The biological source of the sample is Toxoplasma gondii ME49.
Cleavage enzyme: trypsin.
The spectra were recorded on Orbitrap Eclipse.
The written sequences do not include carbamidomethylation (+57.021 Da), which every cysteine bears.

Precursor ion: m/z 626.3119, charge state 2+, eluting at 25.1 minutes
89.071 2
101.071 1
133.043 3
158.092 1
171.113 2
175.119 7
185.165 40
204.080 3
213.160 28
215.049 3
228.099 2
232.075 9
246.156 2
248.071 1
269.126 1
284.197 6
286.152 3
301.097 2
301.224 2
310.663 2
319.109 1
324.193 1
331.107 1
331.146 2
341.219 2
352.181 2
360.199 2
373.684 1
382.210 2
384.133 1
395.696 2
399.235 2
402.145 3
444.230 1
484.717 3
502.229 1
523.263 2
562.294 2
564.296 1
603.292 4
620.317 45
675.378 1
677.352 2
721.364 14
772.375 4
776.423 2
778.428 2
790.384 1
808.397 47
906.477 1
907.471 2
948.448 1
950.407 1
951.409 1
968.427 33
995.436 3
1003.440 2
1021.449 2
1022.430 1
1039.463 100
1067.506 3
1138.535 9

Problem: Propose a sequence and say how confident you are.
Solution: IVACSTPYNAR
Confidence in the match: 99%

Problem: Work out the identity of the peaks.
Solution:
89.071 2 unknown
101.071 1 unknown
133.043 3 C(cam) immonium
158.092 1 y1-NH3
171.113 2 int. VA
175.119 7 y1
185.165 40 a2
204.080 3 int. AC-CO
213.160 28 b2
215.049 3 unknown
228.099 2 unknown
232.075 9 int. AC
246.156 2 y2
248.071 1 int. CS
269.126 1 unknown
284.197 6 b3
286.152 3 unknown
301.097 2 int. ACS-H2O
301.224 2 unknown
310.663 2 y5++
319.109 1 int. ACS
324.193 1 unknown
331.107 1 unknown
331.146 2 int. VAC
341.219 2 unknown
352.181 2 y6-H2O++
360.199 2 y3
373.684 1 unknown
382.210 2 unknown
384.133 1 unknown
395.696 2 y7-H2O++
399.235 2 unknown
402.145 3 unknown
444.230 1 b4
484.717 3 y8++
502.229 1 unknown
523.263 2 y4
562.294 2 unknown
564.296 1 unknown
603.292 4 y5-NH3
620.317 45 y5
675.378 1 unknown
677.352 2 unknown
721.364 14 y6
772.375 4 unknown
776.423 2 unknown
778.428 2 unknown
790.384 1 y7-H2O
808.397 47 y7
906.477 1 unknown
907.471 2 unknown
948.448 1 unknown
950.407 1 unknown
951.409 1 y8-NH3
968.427 33 y8
995.436 3 unknown
1003.440 2 unknown
1021.449 2 y9-H2O
1022.430 1 y9-NH3
1039.463 100 y9
1067.506 3 unknown
1138.535 9 y10